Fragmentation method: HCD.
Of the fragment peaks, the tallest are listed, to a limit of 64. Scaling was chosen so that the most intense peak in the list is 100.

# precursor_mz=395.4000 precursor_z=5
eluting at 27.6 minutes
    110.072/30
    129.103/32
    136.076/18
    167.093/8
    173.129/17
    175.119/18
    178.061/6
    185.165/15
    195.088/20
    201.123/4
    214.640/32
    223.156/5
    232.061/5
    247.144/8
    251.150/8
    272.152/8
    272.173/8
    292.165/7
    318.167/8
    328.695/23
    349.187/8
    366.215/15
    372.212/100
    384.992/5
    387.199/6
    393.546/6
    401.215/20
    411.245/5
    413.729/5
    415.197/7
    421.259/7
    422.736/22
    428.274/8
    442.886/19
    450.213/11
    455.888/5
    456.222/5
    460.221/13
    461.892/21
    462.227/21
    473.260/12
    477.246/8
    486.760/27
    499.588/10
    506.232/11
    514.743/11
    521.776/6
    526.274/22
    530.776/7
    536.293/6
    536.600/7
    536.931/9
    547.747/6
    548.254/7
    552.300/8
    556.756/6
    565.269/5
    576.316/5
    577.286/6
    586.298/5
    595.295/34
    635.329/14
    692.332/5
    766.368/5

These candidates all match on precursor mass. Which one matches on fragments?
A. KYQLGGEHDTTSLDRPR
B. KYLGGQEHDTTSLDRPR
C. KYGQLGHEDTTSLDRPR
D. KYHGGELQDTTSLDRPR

Choice C, KYGQLGHEDTTSLDRPR.

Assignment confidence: 0.90
Marked peaks: imm H (110.072), imm Y (136.076), internal GH-CO (167.093), internal SL-CO (173.129), y1 (175.119), internal GH (195.088), internal SL (201.123), y3²⁺ (214.640), y4²⁺ (272.152), y2 (272.173), b2 (292.165), y5²⁺ (328.695), b3 (349.187), y6²⁺ (372.212), y3-NH3 (411.245), y7-H2O²⁺ (413.729), y7²⁺ (422.736), y3 (428.274), y11³⁺ (442.886), b4-NH3 (460.221), y12³⁺ (461.892), y12³⁺+i (462.227), y8²⁺ (473.260), b4 (477.246), y13³⁺ (499.588), b9-NH3²⁺ (506.232), b9²⁺ (514.743), y4-NH3 (526.274), y9²⁺ (530.776), b10-NH3²⁺ (556.756), b10²⁺ (565.269), y10²⁺ (595.295), y12²⁺ (692.332)